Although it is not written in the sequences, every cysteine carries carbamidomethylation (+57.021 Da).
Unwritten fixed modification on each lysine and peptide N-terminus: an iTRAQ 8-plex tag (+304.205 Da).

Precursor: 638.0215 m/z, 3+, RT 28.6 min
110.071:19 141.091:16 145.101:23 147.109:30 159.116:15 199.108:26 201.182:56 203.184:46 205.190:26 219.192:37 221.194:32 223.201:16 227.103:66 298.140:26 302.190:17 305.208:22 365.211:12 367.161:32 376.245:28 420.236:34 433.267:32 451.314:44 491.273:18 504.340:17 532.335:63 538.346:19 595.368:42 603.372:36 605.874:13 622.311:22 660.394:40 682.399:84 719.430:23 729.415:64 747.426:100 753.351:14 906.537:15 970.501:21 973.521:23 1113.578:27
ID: AGVAGSPEASVSGSK
Certainty: confident
Molecular formula: C67[13C]14H138N22[15N]2O28
Precursor mass error: -5.0 ppm
Cleavages seen: 11 of 14
Taxon: Capra hircus
Order not shown by the fragments: P7-E8, A9-V11
Matched peaks: 747.426 [b6]; 682.399 [y4]; 227.103 [PE internal]; 729.415 [b6-18]; 532.335 [b3]; 451.314 [y1]; 595.368 [y3]; 660.394 [b5]; 603.372 [b4]; 433.267 [b2]; 376.245 [b1]; 1113.578 [b10-18]; 199.108 [PE-28 internal]; 298.140 [PEA internal]; 973.521 [b8]; 719.430 [a6]; 305.208 [intact tag]; 538.346 [y2]; 504.340 [a3]

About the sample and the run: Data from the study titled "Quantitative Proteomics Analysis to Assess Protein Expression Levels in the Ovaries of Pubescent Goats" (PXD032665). Organism(s): Capra hircus. Recorded for this sample: strain: Anhui white goat; material: ovary; itraq mix: prepubertal and pubertal ovaries. The sample was digested using trypsin. Data acquired on Q Exactive HF.